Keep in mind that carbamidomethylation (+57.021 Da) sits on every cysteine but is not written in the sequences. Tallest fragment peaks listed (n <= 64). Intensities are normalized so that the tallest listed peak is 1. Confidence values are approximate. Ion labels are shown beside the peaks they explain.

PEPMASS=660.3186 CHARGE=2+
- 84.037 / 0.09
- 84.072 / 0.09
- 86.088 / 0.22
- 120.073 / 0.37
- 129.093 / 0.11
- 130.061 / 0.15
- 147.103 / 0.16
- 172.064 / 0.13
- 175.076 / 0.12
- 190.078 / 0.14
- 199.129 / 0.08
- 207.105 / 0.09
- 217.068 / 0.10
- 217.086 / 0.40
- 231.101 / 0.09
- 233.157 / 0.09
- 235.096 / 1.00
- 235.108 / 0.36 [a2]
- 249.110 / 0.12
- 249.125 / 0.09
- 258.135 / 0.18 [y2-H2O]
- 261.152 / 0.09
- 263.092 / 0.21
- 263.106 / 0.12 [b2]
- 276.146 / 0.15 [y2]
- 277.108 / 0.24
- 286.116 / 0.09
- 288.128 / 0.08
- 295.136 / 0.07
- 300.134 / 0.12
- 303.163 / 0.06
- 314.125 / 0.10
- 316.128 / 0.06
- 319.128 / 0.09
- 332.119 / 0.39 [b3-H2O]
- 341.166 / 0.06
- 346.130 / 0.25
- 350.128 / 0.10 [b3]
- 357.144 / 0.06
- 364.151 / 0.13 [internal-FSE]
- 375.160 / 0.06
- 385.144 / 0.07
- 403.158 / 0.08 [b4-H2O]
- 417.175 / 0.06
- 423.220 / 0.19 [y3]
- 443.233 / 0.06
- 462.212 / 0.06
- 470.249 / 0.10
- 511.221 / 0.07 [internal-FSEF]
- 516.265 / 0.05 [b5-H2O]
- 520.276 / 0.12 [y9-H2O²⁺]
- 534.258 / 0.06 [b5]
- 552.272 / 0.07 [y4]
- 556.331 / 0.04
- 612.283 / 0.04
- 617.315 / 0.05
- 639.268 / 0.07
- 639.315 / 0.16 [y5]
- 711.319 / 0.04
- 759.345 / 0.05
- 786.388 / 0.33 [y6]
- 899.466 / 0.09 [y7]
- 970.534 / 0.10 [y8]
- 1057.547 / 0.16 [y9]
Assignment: DFSALFSEFEK - very high, 99%
Modifications: none
Molecular formula: C62H86N12O20
Calculated mass: 1318.6081 Da
Error: +11.0 ppm
Explained intensity: 33%
Bonds covered: 8 of 10
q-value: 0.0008
From protein: Putative peroxiredoxin bcp (bcp, P55979)
Observed mass: 1318.623 Da
Order not shown by the fragments: D1-F2, E10-K11

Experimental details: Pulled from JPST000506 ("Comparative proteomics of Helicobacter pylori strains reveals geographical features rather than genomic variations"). The sample: organism: Helicobacter pylori. Digestion protease: trypsin.